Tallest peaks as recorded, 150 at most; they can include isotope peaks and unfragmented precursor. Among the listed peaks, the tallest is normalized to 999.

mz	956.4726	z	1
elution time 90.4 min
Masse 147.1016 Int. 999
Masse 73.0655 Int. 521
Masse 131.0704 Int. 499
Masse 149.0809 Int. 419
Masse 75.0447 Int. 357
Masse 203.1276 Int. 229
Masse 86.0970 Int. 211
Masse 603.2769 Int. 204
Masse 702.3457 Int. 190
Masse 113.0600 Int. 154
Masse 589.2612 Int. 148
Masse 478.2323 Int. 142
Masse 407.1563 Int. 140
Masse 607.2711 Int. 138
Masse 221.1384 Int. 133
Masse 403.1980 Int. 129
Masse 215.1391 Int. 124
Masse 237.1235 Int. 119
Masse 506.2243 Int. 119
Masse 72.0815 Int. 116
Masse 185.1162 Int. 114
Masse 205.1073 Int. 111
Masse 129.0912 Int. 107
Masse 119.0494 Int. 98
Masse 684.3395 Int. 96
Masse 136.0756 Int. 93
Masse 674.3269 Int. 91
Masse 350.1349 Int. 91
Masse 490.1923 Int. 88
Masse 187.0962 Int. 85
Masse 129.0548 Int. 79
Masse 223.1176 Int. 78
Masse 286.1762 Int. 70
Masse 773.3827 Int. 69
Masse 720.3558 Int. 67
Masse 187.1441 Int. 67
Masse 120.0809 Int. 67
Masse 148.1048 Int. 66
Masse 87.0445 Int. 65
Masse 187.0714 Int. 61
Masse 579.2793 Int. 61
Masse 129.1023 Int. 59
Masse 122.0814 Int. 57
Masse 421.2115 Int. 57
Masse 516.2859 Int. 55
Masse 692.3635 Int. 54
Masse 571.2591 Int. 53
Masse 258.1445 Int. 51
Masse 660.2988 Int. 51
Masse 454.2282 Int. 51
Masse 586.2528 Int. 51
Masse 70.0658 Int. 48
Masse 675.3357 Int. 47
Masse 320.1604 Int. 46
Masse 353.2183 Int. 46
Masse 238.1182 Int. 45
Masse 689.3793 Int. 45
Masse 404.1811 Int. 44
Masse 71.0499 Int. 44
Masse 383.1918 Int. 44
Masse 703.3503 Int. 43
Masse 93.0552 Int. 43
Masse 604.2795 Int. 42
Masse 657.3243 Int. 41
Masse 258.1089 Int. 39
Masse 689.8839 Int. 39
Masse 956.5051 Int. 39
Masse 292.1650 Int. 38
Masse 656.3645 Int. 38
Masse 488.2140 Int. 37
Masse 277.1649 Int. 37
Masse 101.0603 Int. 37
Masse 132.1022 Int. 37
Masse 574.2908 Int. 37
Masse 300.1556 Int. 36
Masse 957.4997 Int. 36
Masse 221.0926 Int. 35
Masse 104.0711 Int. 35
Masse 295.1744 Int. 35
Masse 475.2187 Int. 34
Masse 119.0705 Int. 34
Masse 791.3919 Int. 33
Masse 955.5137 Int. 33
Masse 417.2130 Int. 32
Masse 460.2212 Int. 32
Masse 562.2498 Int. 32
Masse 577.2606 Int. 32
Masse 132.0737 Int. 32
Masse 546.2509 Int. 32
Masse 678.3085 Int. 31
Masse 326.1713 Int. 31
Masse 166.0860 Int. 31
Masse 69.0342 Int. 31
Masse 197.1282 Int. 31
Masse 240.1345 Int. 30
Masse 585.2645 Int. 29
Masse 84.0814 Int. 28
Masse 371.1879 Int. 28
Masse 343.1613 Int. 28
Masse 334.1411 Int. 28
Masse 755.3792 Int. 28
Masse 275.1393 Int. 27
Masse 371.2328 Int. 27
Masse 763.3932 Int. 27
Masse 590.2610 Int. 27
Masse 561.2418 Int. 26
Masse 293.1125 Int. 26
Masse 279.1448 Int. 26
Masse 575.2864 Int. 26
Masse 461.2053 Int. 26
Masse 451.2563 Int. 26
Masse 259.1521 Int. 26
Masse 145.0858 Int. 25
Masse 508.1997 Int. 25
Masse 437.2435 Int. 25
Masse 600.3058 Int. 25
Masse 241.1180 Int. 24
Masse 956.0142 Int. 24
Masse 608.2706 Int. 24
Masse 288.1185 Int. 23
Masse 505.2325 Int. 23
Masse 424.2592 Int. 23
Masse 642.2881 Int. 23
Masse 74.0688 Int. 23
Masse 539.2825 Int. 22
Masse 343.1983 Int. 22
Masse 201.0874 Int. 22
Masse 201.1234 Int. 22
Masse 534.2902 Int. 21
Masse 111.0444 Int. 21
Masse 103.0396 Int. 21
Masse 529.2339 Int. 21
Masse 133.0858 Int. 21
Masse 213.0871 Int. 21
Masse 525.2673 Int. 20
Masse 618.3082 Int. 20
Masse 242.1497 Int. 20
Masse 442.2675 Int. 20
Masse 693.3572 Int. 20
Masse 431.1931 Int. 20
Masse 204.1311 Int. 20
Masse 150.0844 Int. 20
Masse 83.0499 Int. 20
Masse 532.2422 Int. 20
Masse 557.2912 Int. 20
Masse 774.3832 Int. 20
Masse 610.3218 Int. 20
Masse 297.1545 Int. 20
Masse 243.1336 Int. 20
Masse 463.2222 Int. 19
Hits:
- GEYGVTIAF (99%)
PTMs: none | Chemical formula: C45H65N9O14 | Theoretical neutral mass: 955.4651 Da | Precursor error: +0.2 ppm | Bond coverage: 7 of 8 | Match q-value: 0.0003 | Protein: Nucleoporin NUP188 (NUP188, Q5SRE5) | Organism: Homo sapiens | Measured neutral mass: 955.465 Da
What each peak is:
| m/z | ion |
|---|---|
| 86.0970 | imm L/I |
| 702.3457 | b7-H2O |
| 589.2612 | b6-H2O |
| 478.2323 | a5 |
| 407.1563 | b4 |
| 607.2711 | b6 |
| 237.1235 | y2 |
| 506.2243 | b5 |
| 72.0815 | imm V |
| 136.0756 | imm Y |
| 350.1349 | b3 |
| 773.3827 | b8-H2O |
| 720.3558 | b7 |
| 120.0809 | imm F |
| 187.0714 | b2 |
| 579.2793 | a6 |
| 692.3635 | a7 |
| 703.3503 | b7-H2O 13C |
| 488.2140 | b5-H2O |
| 791.3919 | b8 |
| 166.0860 | y1 |
| 763.3932 | a8 |
| 590.2610 | b6-H2O 13C |
| 451.2563 | y4 |
| 608.2706 | b6 13C |
| 774.3832 | b8-H2O 13C |

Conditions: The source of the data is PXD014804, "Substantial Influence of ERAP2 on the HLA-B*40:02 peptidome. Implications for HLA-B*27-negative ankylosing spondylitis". The material is from Homo sapiens. The sample: strain: HMy2.C1R transfected with HLA-B*40:02; material: B lymphoblastoid cells; extract: HLA class I-bound peptides (W6/32 immunoaffinity, acid elution). No digest: the peptides were measured without adding a protease. Spectra were acquired by HCD fragmentation; the instrument was Q Exactive.